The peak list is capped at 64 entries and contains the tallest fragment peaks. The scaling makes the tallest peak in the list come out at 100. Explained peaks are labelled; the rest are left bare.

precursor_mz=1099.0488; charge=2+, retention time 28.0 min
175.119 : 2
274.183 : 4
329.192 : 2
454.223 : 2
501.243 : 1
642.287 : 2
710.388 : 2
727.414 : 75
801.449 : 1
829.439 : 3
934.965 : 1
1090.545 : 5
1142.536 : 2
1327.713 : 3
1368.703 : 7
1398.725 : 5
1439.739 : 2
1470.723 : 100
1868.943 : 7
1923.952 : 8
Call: no reliable match
Precursor neutral mass: 2196.083 Da

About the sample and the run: The sample: organism: Acanthamoeba castellanii; material: trophozoite cells; method: SDS-PAGE gel bands, nanoESI LC-MS/MS. The proteins underwent trypsin digestion.